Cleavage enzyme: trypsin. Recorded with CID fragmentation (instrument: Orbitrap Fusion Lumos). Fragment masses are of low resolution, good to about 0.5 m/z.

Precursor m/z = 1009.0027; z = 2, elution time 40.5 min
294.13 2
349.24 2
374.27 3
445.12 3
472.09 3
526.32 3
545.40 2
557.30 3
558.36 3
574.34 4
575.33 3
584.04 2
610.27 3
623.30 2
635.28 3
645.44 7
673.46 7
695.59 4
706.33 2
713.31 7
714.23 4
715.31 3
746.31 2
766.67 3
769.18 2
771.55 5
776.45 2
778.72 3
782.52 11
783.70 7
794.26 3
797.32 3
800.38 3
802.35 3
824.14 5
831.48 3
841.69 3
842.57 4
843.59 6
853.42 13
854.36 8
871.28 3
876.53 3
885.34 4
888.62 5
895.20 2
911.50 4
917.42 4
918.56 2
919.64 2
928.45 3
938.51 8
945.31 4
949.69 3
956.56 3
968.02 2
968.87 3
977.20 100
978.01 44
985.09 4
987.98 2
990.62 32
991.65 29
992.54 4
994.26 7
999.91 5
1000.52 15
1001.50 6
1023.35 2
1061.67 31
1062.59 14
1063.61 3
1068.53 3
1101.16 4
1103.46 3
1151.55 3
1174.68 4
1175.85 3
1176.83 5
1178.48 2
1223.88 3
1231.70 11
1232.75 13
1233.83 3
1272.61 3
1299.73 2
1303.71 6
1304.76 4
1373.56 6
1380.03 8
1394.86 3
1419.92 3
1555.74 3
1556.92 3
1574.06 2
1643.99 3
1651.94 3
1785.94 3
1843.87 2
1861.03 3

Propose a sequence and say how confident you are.
#1 ALGSM(+15.99)YFGLAHAHSLAAAGR, probability 90%

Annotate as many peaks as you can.
374.27 y4+; 558.36 y6+; 645.44 y7+; 782.52 y8+; 853.42 y9+; 990.62 y10+; 1061.67 y11+; 1174.68 y12+; 1231.70 y13+; 843.59 b8+; 956.56 b9+; 1643.99 b16+; 1785.94 b18+; 938.51 b9-H2O+; 928.45 a9+; 854.36 y9+ 13C; 1062.59 y11+ 13C; 1175.85 y12+ 13C

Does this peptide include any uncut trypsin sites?
Missed sites: 0.

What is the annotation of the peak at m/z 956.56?
m/z 956.56: b9+, the first 9 residues (ALGSMYFGL), charge 1+.